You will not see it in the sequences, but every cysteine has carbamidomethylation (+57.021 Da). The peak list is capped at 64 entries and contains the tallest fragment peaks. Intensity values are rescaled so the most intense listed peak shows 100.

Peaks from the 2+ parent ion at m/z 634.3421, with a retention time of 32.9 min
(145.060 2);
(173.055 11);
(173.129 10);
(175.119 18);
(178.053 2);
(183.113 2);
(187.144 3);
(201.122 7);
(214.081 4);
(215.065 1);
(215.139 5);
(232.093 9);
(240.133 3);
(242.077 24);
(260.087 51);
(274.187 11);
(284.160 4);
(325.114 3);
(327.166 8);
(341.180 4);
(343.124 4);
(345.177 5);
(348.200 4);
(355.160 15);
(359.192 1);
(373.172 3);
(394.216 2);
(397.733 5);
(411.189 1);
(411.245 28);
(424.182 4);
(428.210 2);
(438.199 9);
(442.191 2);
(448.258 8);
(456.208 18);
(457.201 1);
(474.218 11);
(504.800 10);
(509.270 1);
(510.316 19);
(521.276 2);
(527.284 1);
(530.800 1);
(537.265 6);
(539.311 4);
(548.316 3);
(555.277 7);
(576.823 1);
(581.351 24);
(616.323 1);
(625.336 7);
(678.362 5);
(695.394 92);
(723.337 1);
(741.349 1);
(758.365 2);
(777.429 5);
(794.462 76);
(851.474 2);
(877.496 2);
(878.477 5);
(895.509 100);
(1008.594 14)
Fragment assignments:
- y1 +R, 175.12
- y2 +V, 274.19
- y3 +H, 411.25
- y4 +V, 510.32
- y5 +A, 581.35
- y6 +N, 695.39
- y6++, 348.20
- y7 +V, 794.46
- y7++, 397.73
- y8 +T, 895.51
- y8++, 448.26
- y9 +L, 1008.59
- y9++, 504.80
- y10++ +S, 548.32
- y11++ +G, 576.82
- b2 +DG, 173.06
- b3 +S, 260.09
- b4 +L, 373.17
- b5 +T, 474.22
- b8 +VNA, 758.37
- y3-NH3, 394.22
- y6-NH3, 678.36
- y7-NH3, 777.43
- y8-H2O, 877.50
- y8-NH3, 878.48
- y10-H2O++, 539.31
- b3-H2O, 242.08
- b4-H2O, 355.16
- b5-H2O, 456.21
- b6-H2O, 555.28
- a2, 145.06
- a3, 232.09
- a4, 345.18
- precursor-H2O++, 625.34
- internal SL-CO, 173.13
- internal SL-H2O, 183.11
- internal LT-CO, 187.14
- internal SL, 201.12
- internal LT, 215.14
- internal GSLT, 359.19
Interpretation: DGSLTVNAVHVR - confident
PTMs: none | Calculated monoisotopic mass: 1266.6680 Da | Error: +1.3 ppm | Intensity explained: 90% | Cleavages seen: 11 of 11 | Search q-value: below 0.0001 | Protein's organism: Amycolatopsis mediterranei | Residues whose order the peaks leave open: none

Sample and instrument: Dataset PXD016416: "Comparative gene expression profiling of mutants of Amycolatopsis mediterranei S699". The sample was taken from Amycolatopsis mediterranei S699. Conditions of this sample: material: cells. Proteolytic enzyme: trypsin. Tandem mass spectra were obtained on Q Exactive.